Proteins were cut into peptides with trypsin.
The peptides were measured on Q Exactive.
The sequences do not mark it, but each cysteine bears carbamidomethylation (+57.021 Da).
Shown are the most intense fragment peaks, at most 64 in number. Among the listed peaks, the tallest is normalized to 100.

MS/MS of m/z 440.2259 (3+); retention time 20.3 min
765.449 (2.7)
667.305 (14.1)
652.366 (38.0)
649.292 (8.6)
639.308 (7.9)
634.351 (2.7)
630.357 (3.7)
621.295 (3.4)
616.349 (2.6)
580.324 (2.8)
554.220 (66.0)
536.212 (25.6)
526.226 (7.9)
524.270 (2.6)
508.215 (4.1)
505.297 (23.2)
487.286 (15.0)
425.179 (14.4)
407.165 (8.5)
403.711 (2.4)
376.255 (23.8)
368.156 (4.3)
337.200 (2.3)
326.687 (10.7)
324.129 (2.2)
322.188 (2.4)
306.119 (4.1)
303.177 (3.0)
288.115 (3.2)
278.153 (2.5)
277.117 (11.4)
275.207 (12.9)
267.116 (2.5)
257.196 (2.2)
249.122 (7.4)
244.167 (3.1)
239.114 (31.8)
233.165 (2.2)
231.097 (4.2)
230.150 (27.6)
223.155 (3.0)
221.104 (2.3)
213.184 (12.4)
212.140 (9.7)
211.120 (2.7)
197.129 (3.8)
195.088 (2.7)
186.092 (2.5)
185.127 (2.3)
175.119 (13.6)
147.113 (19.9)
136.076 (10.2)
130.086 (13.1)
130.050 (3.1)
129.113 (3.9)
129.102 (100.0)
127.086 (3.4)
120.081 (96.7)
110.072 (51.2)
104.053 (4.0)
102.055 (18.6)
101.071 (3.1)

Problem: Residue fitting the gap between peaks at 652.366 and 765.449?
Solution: A residue mass of 113.084, that of leucine or isoleucine (L/I), matches the observed gap of 113.083.

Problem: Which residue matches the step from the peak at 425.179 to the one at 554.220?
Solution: The gap is 129.041, which matches glutamate (E), residue mass 129.043.

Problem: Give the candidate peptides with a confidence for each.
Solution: HTEGEIFETKK
Match probability: 99%

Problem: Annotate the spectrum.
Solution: 147.113 -> y1+, 275.207 -> y2+, 376.255 -> y3+, 505.297 -> y4+, 652.366 -> y5+, 326.687 -> y5++, 765.449 -> y6+, 239.114 -> b2+, 368.156 -> b3+, 425.179 -> b4+, 554.220 -> b5+, 667.305 -> b6+, 129.102 -> y1-H2O+, 130.086 -> y1-NH3+, 257.196 -> y2-H2O+, 487.286 -> y4-H2O+, 634.351 -> y5-H2O+, 221.104 -> b2-H2O+, 407.165 -> b4-H2O+, 536.212 -> b5-H2O+, 649.292 -> b6-H2O+, 211.120 -> a2+, 526.226 -> a5+, 639.308 -> a6+, 212.140 -> internal TK-H2O, 230.150 -> internal TK, 231.097 -> internal TE, 249.122 -> internal FE-CO, 277.117 -> internal FE, 102.055 -> E immonium, 110.072 -> H immonium, 120.081 -> F immonium